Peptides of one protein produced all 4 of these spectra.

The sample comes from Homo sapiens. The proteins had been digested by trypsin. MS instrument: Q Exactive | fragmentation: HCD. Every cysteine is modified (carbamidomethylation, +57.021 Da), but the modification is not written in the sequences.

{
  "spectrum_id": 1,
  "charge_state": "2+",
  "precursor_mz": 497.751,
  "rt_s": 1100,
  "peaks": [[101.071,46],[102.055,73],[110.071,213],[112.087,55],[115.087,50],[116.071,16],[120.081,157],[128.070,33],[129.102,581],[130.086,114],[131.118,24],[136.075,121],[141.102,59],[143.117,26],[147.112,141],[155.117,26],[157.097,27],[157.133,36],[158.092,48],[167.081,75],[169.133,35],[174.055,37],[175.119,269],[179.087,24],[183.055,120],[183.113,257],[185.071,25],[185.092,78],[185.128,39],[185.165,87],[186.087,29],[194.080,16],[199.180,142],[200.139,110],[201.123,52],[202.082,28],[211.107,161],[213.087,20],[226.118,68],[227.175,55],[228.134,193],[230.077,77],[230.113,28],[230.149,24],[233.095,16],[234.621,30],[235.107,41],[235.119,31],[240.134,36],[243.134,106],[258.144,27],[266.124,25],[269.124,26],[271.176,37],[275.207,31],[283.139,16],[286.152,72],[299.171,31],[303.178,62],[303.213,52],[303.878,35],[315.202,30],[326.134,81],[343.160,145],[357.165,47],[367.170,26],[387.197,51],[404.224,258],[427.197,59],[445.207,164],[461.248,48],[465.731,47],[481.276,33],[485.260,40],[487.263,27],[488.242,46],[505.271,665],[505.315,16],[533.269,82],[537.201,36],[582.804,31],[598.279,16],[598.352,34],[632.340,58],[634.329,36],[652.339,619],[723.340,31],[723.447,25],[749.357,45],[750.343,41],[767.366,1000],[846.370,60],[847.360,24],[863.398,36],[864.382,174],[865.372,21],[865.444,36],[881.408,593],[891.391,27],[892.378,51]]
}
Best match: LNDFTTQR (confident)
Ions assigned:
ion	m/z
immonium Q	101.071
immonium R-NH3	112.087
immonium F	120.081
y_1-NH3	158.092
y_1	175.119
a_2	200.139
internal-ND-CO	202.082
b_2-NH3	211.107
b_2	228.134
internal-ND	230.077
internal-TQ	230.113
y_2-NH3	286.152
y_2	303.178
b_3-NH3	326.134
b_3	343.160
y_3-NH3	387.197
y_3	404.224
y_4-H2O	487.263
y_4-NH3	488.242
y_4	505.271
y_5-H2O	634.329
y_5	652.339
y_6-H2O	749.357
y_6-NH3	750.343
y_6	767.366
y_7-H2O	863.398
y_7-NH3	864.382
y_7	881.408

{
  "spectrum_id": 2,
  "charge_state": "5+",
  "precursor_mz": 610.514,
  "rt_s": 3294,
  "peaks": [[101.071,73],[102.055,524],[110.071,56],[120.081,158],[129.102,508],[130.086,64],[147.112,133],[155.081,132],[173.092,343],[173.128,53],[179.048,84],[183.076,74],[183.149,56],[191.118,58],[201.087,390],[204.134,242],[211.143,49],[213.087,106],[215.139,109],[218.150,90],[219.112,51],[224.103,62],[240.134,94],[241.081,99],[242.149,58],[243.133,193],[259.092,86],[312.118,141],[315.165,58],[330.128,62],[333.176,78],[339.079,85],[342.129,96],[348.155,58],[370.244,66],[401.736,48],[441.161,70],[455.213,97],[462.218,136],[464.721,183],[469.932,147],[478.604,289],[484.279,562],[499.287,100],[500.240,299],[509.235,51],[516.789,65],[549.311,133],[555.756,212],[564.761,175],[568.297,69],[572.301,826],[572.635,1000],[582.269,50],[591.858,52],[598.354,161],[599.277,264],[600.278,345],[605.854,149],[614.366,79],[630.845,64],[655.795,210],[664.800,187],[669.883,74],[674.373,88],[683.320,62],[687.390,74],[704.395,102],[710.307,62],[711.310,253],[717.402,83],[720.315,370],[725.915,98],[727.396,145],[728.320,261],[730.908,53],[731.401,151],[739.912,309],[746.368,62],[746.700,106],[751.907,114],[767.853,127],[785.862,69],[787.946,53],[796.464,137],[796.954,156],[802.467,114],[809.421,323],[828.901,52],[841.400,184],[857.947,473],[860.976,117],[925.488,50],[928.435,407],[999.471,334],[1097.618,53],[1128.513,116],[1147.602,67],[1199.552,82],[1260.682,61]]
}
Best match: KQLEVEKLELQS(-18.01)ALEEAEASLEHEEGK (probable)
Ions assigned:
ion	m/z
immonium Q	101.071
immonium E	102.055
immonium H	110.071
b_2-H2O^2	120.081
y_1-H2O	129.102
y_1-NH3	130.086
y_1	147.112
internal-EA-CO	173.092
internal-EA-H2O	183.076
internal-EA	201.087
y_2	204.134
internal-LE-CO	215.139
b_2-NH3	240.134
internal-EE-H2O	241.081
internal-QL	242.149
internal-LE	243.133
internal-EE	259.092
internal-EEA-H2O	312.118
y_3-H2O	315.165
internal-EEA	330.128
y_3	333.176
b_3	370.244
y_4	462.218
y_8^2	464.721
b_12^3	469.932
internal-LELQ	484.279
b_4	499.287
y_9^2	500.240
internal-LEHE	509.235
b_9^2	549.311
y_10-H2O^2	555.756
y_10^2	564.761
b_5	598.354
y_5	599.277
y_11^2	600.278
b_10^2	605.854
y_12-H2O^2	655.795
y_12^2	664.800
b_11^2	669.883
b_12^2	704.395
y_6-H2O	710.307
y_13-H2O^2	720.315
b_6	727.396
y_6	728.320
b_13-H2O^2	730.908
b_13-NH3^2	731.401
b_13^2	739.912
y_14^2	785.862
b_14-NH3^2	787.946
y_7	841.400
b_15^2	860.976
b_16^2	925.488
y_8	928.435
y_9	999.471
b_9	1097.618
y_10	1128.513
y_11	1199.552

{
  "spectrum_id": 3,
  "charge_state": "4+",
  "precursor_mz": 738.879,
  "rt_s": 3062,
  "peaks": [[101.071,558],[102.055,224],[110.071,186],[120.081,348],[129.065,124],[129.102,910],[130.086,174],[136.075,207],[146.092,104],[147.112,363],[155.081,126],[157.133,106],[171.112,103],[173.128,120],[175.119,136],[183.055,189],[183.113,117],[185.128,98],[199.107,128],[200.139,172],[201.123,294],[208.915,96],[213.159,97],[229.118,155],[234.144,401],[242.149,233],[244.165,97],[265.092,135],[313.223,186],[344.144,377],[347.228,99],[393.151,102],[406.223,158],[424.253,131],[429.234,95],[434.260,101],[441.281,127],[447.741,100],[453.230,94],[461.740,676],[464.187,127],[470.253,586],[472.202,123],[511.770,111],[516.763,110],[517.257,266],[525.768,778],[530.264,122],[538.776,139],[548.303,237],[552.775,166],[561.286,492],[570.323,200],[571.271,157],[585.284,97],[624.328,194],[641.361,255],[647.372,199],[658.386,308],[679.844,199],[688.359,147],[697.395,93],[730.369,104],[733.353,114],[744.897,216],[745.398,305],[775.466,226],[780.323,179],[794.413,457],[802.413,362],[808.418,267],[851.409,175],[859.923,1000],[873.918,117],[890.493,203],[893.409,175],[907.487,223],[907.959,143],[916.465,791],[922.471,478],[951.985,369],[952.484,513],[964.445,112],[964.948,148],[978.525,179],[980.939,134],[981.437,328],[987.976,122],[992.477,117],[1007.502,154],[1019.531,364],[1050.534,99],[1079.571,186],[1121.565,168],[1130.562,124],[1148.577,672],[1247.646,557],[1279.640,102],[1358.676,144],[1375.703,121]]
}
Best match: KALQEAH(+15.99)QQALDDLQVEEDKVNSLSK (probable)
Ions assigned:
ion	m/z
immonium Q	101.071
immonium E	102.055
immonium H	110.071
y_1-H2O	129.102
y_1-NH3	130.086
y_1	147.112
internal-AL-CO	157.133
internal-SL-CO	173.128
b_2-NH3	183.113
internal-AL	185.128
b_2	200.139
internal-SL	201.123
internal-LD	229.118
y_2	234.144
internal-LQ	242.149
b_3	313.223
internal-LDD	344.144
y_3	347.228
b_4-NH3	424.253
y_4	434.260
b_4	441.281
b_8-NH3^2	453.230
b_8^2	461.740
internal-DDLQ	472.202
b_9-H2O^2	516.763
b_9-NH3^2	517.257
b_9^2	525.768
y_5	548.303
b_10-NH3^2	552.775
b_10^2	561.286
b_5	570.323
y_11^2	624.328
b_6	641.361
y_6	647.372
y_12-NH3^2	679.844
y_12^2	688.359
y_13^2	744.897
y_13^2 13C	745.398
y_7	775.466
b_7	794.413
y_14^2	802.413
y_15-NH3^2	851.409
y_15^2	859.923
y_8	890.493
y_16-NH3^2	907.959
y_16^2	916.465
b_8	922.471
y_17^2	951.985
y_17^2 13C	952.484
y_18-NH3^2	1007.502
y_9	1019.531
b_9	1050.534
b_10	1121.565
y_10-H2O	1130.562
y_10	1148.577
y_11	1247.646
y_12-NH3	1358.676
y_12	1375.703

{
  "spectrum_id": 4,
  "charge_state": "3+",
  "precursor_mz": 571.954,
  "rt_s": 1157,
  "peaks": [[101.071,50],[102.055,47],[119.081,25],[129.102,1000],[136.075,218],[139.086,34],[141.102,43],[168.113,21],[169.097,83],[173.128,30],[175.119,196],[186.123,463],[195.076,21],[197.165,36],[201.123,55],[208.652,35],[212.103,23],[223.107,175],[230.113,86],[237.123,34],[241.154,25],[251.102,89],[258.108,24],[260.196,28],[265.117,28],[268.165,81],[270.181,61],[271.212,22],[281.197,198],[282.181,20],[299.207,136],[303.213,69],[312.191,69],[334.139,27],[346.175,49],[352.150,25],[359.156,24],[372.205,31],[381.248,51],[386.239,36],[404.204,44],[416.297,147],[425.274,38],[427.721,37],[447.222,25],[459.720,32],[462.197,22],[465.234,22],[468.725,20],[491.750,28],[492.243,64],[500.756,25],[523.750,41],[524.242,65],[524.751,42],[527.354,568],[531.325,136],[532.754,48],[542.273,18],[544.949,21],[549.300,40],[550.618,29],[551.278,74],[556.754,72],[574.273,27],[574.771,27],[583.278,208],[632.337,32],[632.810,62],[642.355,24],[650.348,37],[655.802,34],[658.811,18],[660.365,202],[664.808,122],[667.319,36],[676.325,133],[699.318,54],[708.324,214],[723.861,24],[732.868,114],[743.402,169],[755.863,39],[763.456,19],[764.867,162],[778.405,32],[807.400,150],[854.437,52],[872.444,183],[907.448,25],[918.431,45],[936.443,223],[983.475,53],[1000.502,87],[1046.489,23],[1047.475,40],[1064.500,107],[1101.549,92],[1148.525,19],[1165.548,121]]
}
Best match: GKLSYTQQ(+0.98)M(+15.99)EDLKR (confident)
Ions assigned:
ion	m/z
immonium Q	101.071
immonium E	102.055
immonium Y	136.075
b_3-H2O^2	141.102
b_2-H2O	168.113
b_2-NH3	169.097
internal-LS-CO	173.128
y_1	175.119
b_2	186.123
internal-LS	201.123
y_3^2	208.652
internal-TQ-H2O	212.103
internal-SY-CO	223.107
internal-TQ	230.113
internal-YT-CO	237.123
internal-SY	251.102
internal-QQ(+0.98)	258.108
internal-YT	265.117
a_3	271.212
b_3-H2O	281.197
b_3-NH3	282.181
b_3	299.207
y_2	303.213
internal-SYT-H2O	334.139
internal-SYT	352.150
internal-TQQ(+0.98)	359.156
y_6-CH4SO^2	372.205
b_4	386.239
y_6^2	404.204
y_3	416.297
y_7-H2O^2	459.720
internal-LSYT	465.234
y_7^2	468.725
y_8-CH4SO^2	500.756
y_8-H2O^2	523.750
y_8-NH3^2	524.242
y_4	531.325
y_8^2	532.754
b_5	549.300
precursor-CH4SO^3	550.618
y_9-CH4SO^2	551.278
y_9-H2O^2	574.273
y_9-H2O^2 13C	574.771
y_9^2	583.278
b_6-H2O	632.337
y_10-CH4SO^2	632.810
y_5-H2O	642.355
b_6	650.348
y_10-H2O^2	655.802
y_5	660.365
y_10^2	664.808
y_11-CH4SO^2	676.325
y_11-H2O^2	699.318
y_11^2	708.324
y_12-CH4SO^2	732.868
y_6-CH4SO	743.402
y_12-H2O^2	755.863
y_12^2	764.867
b_7	778.405
y_6	807.400
y_7-CH4SO	872.444
b_8	907.448
y_7-H2O	918.431
y_7	936.443
y_8-CH4SO	1000.502
y_8-H2O	1046.489
y_8-NH3	1047.475
y_8	1064.500
y_9-CH4SO	1101.549
y_9-NH3	1148.525
y_9	1165.548

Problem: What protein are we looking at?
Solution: Myosin-6 (MYH6, P13533).